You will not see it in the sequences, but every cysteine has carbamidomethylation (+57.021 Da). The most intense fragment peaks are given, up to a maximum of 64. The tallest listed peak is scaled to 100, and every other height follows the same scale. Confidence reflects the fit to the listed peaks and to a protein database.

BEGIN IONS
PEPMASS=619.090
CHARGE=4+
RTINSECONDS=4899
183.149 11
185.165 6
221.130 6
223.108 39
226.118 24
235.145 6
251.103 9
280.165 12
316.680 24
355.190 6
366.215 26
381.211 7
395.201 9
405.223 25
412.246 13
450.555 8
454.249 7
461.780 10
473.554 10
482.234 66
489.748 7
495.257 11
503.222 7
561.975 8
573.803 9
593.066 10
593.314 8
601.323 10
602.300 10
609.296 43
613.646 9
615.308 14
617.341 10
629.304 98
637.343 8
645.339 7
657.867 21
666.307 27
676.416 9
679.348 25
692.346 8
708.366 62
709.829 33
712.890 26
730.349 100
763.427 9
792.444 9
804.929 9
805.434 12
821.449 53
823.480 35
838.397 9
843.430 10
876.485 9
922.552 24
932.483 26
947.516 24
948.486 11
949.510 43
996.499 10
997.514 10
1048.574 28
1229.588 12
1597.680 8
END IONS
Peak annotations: 381.211 y3 +SFK; 495.257 y4 +N; 609.296 y5 +N; 708.366 y6 +V; 821.449 y7 +L; 949.510 y8 +Q; 1048.574 y9 +V; 637.343 y11^2 +PQ; 676.416 b6; 823.480 b7 +F; 412.246 b7^2; 922.552 b8 +V; 461.780 b8^2; 712.890 b13^2; 932.483 y8-NH3
Peptide candidates:
  KHPTVLFVYGGPQVQLVNNSFK as its M+1 isotope - 90%
Modifications: none; Share of listed intensity explained: 32%; Bonds covered: 11 of 21; Neutral mass: 2472.331 Da (M+1 peak)

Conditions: Taxonomy: Homo sapiens. The study compares two commercial phosphotyrosine antibodies (P-Tyr-1000 and 4G10) for enriching tyrosine-phosphorylated peptides in label-free phosphoproteomics. The workflow was then applied to U87 glioma cells with or without the constitutively active EGFRvIII mutation, each treated with or without the tyrosine kinase inhibitor erlotinib. Experimental condition: strain: U87 glioma cell line; genotype: EGFRvIII mutant; extract: phosphotyrosine immunoprecipitation. Digested with trypsin. Fragmentation by HCD.